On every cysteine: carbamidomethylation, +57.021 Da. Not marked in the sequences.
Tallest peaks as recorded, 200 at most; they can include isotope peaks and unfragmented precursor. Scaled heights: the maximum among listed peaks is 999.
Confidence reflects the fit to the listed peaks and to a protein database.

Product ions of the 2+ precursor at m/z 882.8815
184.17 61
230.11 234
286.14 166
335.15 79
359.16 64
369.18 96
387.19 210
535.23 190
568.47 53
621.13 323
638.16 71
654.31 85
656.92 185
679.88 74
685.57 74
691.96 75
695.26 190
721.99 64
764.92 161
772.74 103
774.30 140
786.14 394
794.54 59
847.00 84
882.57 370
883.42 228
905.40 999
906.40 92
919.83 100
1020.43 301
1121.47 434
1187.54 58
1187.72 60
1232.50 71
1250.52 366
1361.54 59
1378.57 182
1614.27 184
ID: ADVTQETDPLCAECR
Probability: 99%
Runners-up: nothing close
Molecular formula: C69H113N21O29S2
Calculated mass: 1763.7454 Da
Mass error: +1.7 ppm
Intensity explained: 55%
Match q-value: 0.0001
Organism: Mus musculus
Order not fixed by the main ion series: A1-V3, P9-L10, A12-E13, C14-R15
Fragment annotation: y7 at 905.40; y9 at 1121.47; y10 at 1250.52; y8 at 1020.43; internal TQ at 230.11; b4 at 387.19; y4 at 535.23; y5 at 695.26; y11 at 1378.57; b3 at 286.14; b4-H2O at 369.18; y7 isotope at 906.40; y2 at 335.15; y10-H2O at 1232.50; internal TQE at 359.16; y11-NH3 at 1361.54

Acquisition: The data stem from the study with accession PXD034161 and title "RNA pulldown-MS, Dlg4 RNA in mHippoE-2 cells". In terms of species, the sample is from Mus musculus. The study seeks RNA-binding proteins that prefer m6A-modified RNA, using a biotinylated RNA bait from a known m6A site in the Dlg4 (PSD-95) mRNA 3'-UTR. Lysates of a mouse hippocampal cell line were pulled down with m6A-RNA, unmodified A-RNA or no RNA, and the eluates were compared by proteomics. Recorded for this sample: strain: mHippoE-2; material: hippocampal cell line lysate; extract: RNA pulldown, streptavidin-agarose, biotin elution. The proteins were cleaved with trypsin. The mass spectrometer used for acquisition was Q Exactive HF.